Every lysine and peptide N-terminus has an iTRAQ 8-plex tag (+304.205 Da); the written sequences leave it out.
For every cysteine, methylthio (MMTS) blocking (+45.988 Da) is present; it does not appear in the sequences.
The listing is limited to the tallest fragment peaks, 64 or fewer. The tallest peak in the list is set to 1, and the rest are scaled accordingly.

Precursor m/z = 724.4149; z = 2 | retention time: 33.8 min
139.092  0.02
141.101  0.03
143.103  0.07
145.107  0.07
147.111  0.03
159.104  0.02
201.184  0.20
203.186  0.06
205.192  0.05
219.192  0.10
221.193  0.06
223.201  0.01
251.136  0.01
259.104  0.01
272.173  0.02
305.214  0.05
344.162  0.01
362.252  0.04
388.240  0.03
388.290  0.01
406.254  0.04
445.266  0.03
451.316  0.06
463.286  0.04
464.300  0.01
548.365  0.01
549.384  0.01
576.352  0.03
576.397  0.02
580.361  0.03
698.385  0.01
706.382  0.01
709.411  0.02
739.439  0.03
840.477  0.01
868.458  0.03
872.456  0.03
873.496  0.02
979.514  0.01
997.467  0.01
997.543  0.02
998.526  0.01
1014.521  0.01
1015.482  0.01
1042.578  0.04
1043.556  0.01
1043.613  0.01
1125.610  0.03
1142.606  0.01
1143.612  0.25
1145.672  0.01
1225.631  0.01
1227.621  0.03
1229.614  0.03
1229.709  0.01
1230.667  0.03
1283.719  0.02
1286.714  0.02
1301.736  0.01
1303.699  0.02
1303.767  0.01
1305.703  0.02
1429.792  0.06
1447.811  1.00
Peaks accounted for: 451.32 -> y1, 580.36 -> y2, 709.41 -> y3, 872.46 -> y4, 1042.58 -> y6, 406.25 -> b1, 463.29 -> b2, 739.44 -> b4, 868.46 -> b5, 445.27 -> b2-H2O, 979.51 -> b6-H2O, 548.37 -> a3, 840.48 -> a5, 305.21 -> whole tag
Best match: TGIYEEK
Confidence: 0.90
PTMs: only the fixed ones
Theoretical neutral mass: 1446.8180 Da
Mass error: -1.9 ppm
Bond coverage: 6 of 6
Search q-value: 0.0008
Neutral mass: 1446.815 Da
Stretches of unproven order: none

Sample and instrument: Sampled organism(s): Homo sapiens. Sample conditions: strain: Calu-3; material: cells. Proteolysis was carried out with trypsin. Spectrometer: TripleTOF 5600.